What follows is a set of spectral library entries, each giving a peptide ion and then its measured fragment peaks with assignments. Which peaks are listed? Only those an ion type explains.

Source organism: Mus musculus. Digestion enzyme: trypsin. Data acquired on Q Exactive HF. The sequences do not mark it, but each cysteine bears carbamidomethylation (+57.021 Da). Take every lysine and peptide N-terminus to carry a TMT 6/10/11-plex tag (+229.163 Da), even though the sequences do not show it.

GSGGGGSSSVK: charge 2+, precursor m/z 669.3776
(230.171 1.00) [whole tag];
(376.276 0.54) [y1];
(863.409 0.28) [b9];
(660.372 0.19) [parent-H2O++];
(287.193 0.19) [b1];
(374.224 0.15) [b2];
(346.230 0.12) [a2];
(776.376 0.11) [b8];
(962.477 0.10) [b10];
(964.528 0.09) [y9];
(934.482 0.09) [a10];
(1051.559 0.09) [y10];
(562.378 0.08) [y3];
(475.346 0.08) [y2];
(845.396 0.08) [b9-H2O];
(649.404 0.07) [y4];
(259.198 0.05) [a1];
(736.445 0.05) [y5];
(488.268 0.05) [b4];
(689.344 0.04) [b7];
(793.466 0.04) [y6];
(661.350 0.04) [a7];
(835.411 0.04) [a9];
(431.247 0.04) [b3];
(545.291 0.04) [b5];
(602.311 0.04) [b6]
Probability: 99%

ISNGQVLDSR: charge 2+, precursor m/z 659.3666
(262.152 1.00) [y2];
(230.171 0.26) [whole tag];
(175.119 0.13) [y1];
(343.255 0.08) [b1];
(377.179 0.07) [y3];
(315.260 0.07) [a1];
(430.288 0.07) [b2];
(245.125 0.07) [y2-NH3];
(158.093 0.07) [y1-NH3];
(244.141 0.03) [y2-H2O];
(112.088 0.03) [immonium R-NH3];
(360.152 0.03) [y3-NH3];
(402.292 0.02) [a2];
(359.168 0.01) [y3-H2O]
Probability: 90%

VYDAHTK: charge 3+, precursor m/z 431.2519
(110.072 1.00) [immonium H];
(607.330 0.59) [b3];
(230.171 0.46) [whole tag];
(477.325 0.37) [y2];
(376.277 0.32) [y1];
(678.367 0.17) [b4];
(209.104 0.14) [internal AH];
(298.690 0.13) [y3-H2O++];
(329.239 0.12) [b1];
(301.244 0.08) [a1];
(334.209 0.07) [y4-H2O++];
(492.303 0.06) [b2];
(307.696 0.06) [y3++];
(459.313 0.05) [y2-H2O];
(136.076 0.05) [immonium Y];
(181.109 0.05) [internal AH-CO];
(425.250 0.04) [parent-H2O+++];
(650.373 0.04) [a4];
(614.385 0.03) [y3]
Probability: 99%

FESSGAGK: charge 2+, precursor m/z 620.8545
(230.171 1.00) [whole tag];
(376.277 0.14) [y1];
(377.240 0.11) [b1];
(349.245 0.10) [a1];
(864.462 0.09) [y7];
(735.421 0.09) [y6];
(433.300 0.08) [y2];
(648.388 0.08) [y5];
(506.283 0.07) [b2];
(611.845 0.06) [parent-H2O++];
(561.359 0.03) [y4];
(737.374 0.03) [b5];
(478.288 0.03) [a2];
(120.082 0.03) [immonium F];
(102.056 0.03) [immonium E]
Probability: 99%

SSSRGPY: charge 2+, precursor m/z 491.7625
(687.364 1.00) [b5-NH3];
(279.135 0.82) [y2];
(324.188 0.71) [b4++];
(230.171 0.59) [whole tag];
(630.343 0.37) [b4-NH3];
(155.082 0.33) [internal GP];
(344.186 0.32) [b5-NH3++];
(404.235 0.26) [b2];
(463.273 0.26) [a3];
(336.156 0.25) [y3];
(317.203 0.17) [b1];
(482.758 0.15) [parent-H2O++];
(352.699 0.15) [b5++];
(401.226 0.11) [b6++];
(666.321 0.11) [y6];
(112.088 0.10) [immonium R-NH3];
(475.231 0.10) [y4-NH3];
(289.208 0.10) [a1];
(376.242 0.09) [a2]
Probability: 95%